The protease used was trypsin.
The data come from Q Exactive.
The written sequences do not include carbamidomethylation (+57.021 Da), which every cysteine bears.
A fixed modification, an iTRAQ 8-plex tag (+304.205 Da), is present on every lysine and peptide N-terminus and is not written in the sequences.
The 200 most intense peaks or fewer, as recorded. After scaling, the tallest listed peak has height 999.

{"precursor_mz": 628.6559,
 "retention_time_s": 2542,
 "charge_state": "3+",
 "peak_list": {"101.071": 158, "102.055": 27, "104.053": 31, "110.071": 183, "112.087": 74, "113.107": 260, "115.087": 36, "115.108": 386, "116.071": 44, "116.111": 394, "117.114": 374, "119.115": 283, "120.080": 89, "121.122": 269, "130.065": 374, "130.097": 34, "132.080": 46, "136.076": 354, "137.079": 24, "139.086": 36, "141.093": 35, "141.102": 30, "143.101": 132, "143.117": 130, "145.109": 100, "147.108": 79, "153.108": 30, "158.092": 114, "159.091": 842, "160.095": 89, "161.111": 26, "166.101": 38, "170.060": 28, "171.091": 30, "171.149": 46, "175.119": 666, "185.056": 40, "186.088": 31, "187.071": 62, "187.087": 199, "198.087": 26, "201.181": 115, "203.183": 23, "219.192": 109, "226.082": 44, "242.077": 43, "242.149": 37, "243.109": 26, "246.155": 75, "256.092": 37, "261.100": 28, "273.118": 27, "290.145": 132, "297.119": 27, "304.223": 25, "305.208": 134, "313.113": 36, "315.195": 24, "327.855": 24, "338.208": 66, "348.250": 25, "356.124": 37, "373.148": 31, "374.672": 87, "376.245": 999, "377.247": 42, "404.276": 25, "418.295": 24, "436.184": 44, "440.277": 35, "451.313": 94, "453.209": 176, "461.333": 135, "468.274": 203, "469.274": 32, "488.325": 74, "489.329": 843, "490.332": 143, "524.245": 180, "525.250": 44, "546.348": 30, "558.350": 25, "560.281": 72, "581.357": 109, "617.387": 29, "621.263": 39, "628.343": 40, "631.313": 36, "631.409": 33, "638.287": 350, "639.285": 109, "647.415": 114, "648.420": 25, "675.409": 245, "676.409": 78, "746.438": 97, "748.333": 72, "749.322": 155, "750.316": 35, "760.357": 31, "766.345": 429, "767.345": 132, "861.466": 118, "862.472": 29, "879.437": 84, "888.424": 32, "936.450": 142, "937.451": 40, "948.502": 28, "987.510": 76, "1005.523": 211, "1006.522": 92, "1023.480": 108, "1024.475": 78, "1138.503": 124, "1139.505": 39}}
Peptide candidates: {"ALWADSGIQNAYDR": 0.99}
Modifications: only the fixed ones
Calculated mass: 1882.9480 Da
Share of listed intensity explained: 74%
Bond coverage: 13 of 13
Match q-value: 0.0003
Fragment matches: 376.25 [b1], 489.33 [b2], 159.09 [imm. W], 175.12 [y1], 766.35 [y6], 116.11 [reporter ion], 115.11 [reporter ion], 117.11 [reporter ion], 136.08 [imm. Y], 638.29 [y5], 119.12 [reporter ion], 121.12 [reporter ion], 113.11 [reporter ion], 675.41 [b3], 1005.52 [b7], 524.25 [y4], 453.21 [y3], 101.07 [imm. Q], 749.32 [y6-NH3], 490.33 [b2+i], 936.45 [y8], 461.33 [a2], 290.15 [y2], 767.35 [y6+i], 1138.50 [y10], 861.47 [b5], 647.42 [a3], 158.09 [y1-NH3], 639.29 [y5+i], 1023.48 [y9], 746.44 [b4], 1006.52 [b7+i], 160.10 [imm. W+i], 374.67 [y6-H2O(2+)], 879.44 [y7], 676.41 [b3+i], 1024.48 [y9+i], 987.51 [b7-H2O], 112.09 [imm. R-NH3], 748.33 [y6-H2O], 187.07 [internal AD], 436.18 [y3-NH3], 525.25 [y4+i], 377.25 [b1+i], 937.45 [y8+i], 621.26 [y5-NH3], 1139.51 [y10+i], 242.15 [internal IQ], 373.15 [internal WAD], 186.09 [internal NA], 862.47 [b5+i], 948.50 [b6], 273.12 [y2-NH3], 243.11 [internal QN], 648.42 [a3+i], 348.25 [a1], 137.08 [imm. Y+i]